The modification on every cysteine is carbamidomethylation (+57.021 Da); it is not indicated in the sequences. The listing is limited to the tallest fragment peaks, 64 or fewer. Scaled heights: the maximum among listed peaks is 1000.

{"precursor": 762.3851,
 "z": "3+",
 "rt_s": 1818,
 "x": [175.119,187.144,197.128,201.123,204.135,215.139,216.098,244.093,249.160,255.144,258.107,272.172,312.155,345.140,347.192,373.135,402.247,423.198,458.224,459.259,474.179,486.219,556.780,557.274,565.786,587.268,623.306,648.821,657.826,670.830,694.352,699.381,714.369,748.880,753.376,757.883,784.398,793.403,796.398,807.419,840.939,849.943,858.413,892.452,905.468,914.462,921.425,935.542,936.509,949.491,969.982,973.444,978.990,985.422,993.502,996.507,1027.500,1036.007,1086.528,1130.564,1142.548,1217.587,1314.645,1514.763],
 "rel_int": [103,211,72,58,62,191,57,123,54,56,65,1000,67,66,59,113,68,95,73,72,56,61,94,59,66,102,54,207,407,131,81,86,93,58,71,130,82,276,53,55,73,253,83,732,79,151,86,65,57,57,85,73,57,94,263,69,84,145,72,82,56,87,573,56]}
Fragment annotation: [(175.119, "y1 +R"), (402.247, "y4 +AVG"), (694.352, "y6 +YE"), (892.452, "y8 +PT"), (993.502, "y9 +T"), (1130.564, "y10 +H"), (565.786, "y10++"), (1217.587, "y11 +S"), (1314.645, "y12 +P"), (657.826, "y12++"), (714.369, "y13++ +L"), (1514.763, "y14 +S"), (757.883, "y14++"), (793.403, "y15++ +A"), (849.943, "y16++ +L"), (914.462, "y17++ +E"), (1036.007, "y19++ +DQ"), (1086.528, "y20++ +T"), (215.139, "b2 +LT"), (458.224, "b4 +DQ"), (587.268, "b5 +E"), (858.413, "b8 +LAS"), (796.398, "b15++"), (1027.500, "b19++"), (556.780, "y10-H2O++"), (557.274, "y10-NH3++"), (648.821, "y12-H2O++"), (748.880, "y14-H2O++"), (784.398, "y15-H2O++"), (840.939, "y16-H2O++"), (905.468, "y17-H2O++"), (969.982, "y18-NH3++"), (197.128, "b2-H2O"), (312.155, "b3-H2O"), (753.376, "b7-H2O"), (187.144, "a2"), (201.123, "SL internal"), (216.098, "DQ-CO internal"), (244.093, "DQ internal"), (258.107, "QE internal"), (345.140, "TDQ internal"), (373.135, "DQE internal"), (423.198, "PSHT internal"), (486.219, "DQEL internal")]
Ranking:
1) LTDQELASLPSHTPTYEAVGR 99%
Theoretical neutral mass: 2284.1335 Da
Error: -0.0 ppm
Bond coverage: 16 of 20
Neutral mass: 2284.133 Da

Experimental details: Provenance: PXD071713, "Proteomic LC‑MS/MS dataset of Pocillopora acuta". Sample species: Pocillopora acuta. Sample details: material: whole larvae (pool of 10); time: stage 4 settler. Peptides were produced with trypsin as the protease. Instrument = Q Exactive HF; fragmentation = HCD.